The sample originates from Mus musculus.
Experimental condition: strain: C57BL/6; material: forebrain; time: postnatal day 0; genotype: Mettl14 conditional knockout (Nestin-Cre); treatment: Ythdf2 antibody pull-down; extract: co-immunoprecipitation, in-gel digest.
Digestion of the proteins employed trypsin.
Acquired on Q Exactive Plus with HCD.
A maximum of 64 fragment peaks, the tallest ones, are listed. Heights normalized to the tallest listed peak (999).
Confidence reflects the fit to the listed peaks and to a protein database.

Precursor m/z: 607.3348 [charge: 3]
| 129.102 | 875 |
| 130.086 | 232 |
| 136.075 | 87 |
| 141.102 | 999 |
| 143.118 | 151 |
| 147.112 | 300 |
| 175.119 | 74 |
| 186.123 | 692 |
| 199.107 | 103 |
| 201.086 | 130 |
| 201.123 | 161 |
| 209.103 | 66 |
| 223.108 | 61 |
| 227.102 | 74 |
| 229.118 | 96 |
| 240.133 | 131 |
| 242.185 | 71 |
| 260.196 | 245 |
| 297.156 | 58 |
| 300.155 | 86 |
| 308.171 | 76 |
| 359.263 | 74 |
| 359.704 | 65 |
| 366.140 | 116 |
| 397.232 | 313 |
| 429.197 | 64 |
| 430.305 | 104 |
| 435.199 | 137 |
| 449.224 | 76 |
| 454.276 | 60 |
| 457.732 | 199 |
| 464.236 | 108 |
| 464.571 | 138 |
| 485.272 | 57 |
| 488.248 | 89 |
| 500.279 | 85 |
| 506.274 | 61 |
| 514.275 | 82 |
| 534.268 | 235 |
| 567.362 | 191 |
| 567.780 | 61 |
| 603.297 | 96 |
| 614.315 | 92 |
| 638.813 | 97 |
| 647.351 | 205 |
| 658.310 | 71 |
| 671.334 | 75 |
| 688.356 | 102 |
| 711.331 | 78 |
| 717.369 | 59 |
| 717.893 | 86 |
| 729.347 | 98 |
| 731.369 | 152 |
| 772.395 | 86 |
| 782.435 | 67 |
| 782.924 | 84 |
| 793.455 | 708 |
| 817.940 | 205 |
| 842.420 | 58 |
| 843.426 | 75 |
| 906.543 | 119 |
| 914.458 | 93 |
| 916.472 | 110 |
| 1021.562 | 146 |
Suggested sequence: [Carbamidomethyl]-KAEVEGKDLPEHAVLK
Conf.: favoured
Alternatives: K[Carbamidomethyl]AEVEGKDLPEHAVLK (outside chance)
The site of the modification is ambiguous.
Protein match: Heterogeneous nuclear ribonucleoprotein U (Hnrnpu, Q8VEK3); Position in protein: 596-611; Protein's organism: Mus musculus; Precursor neutral mass: 1818.983 Da
Fragment annotation (top candidate): y1-H2O at 129.102, y7 at 793.455, b1 at 186.123, y7^2+ at 397.232, y1 at 147.112, y2 at 260.196, internal PEHAV at 534.268, y1-NH3 at 130.086, internal PEHAVL at 647.351, y15^2+ at 817.940, b8^2+ at 457.732, y5 at 567.362, internal EV-CO at 201.123, b13^2+ at 731.369, y9 at 1021.562, internal PEHA at 435.199, b2-NH3 at 240.133, internal AE at 201.086, y8 at 906.543, y4 at 430.305, internal PE-CO at 199.107, internal EV at 229.118, b8 at 914.458, b5 at 614.315, b14-NH3^2+ at 772.395, internal AEV at 300.155, y13^2+ at 717.893, b9^2+ at 514.275, b8-NH3^2+ at 449.224, internal HAV at 308.171, b6 at 671.334, y3 at 359.263, internal PE at 227.102, y2-H2O at 242.185, internal HA at 209.103, internal AEVE at 429.197, b4 at 485.272